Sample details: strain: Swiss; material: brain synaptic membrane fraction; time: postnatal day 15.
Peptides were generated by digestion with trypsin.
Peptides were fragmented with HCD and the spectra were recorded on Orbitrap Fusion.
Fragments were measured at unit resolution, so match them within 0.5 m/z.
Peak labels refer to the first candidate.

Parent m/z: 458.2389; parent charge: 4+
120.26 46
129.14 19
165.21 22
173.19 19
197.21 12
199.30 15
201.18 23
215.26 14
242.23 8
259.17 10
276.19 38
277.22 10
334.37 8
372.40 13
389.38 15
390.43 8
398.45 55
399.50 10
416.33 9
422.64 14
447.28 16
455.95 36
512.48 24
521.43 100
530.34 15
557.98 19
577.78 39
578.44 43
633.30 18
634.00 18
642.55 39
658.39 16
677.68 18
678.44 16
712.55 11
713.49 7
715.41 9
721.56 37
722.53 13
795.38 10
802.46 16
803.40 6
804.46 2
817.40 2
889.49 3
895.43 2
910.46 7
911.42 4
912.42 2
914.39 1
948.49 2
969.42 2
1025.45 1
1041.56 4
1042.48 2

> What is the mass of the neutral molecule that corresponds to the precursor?
1828.926 Da, which is the difference m/z − 1.00728 multiplied by 4.

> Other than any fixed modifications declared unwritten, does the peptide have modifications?
Modifications to report: none.

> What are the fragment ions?
416.33 → y3
530.34 → y4
658.39 → y5
795.38 → y6
910.46 → y7
455.95 → y7^2+
1041.56 → y8
521.43 → y8^2+
577.78 → y9^2+
642.55 → y10^2+
677.68 → y11^2+
721.56 → y12^2+
276.19 → b2
389.38 → b3
129.14 → y1-H2O
242.23 → y2-H2O
633.30 → y10-H2O^2+
712.55 → y12-H2O^2+
259.17 → b2-NH3
398.45 → y6^2+ or y3-H2O
512.48 → y8-H2O^2+ or y4-H2O
120.26 → imm F
911.42 → y7 iso1
1042.48 → y8 iso1

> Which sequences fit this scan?
FQLSAEIMDHQNRLK
Confidence in the match: 0.99

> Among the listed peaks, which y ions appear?
y3, y4, y5, y6, y7, y8, y9, y10, y11 and y12.

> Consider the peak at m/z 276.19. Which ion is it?
Ion b2 is the peak at m/z 276.19: the first 2 residues (FQ), charge 1+.

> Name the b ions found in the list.
b2 and b3.

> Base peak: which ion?
The peak at m/z 521.43 is y8^2+: the last 8 residues (MDHQNRLK), charge 2+.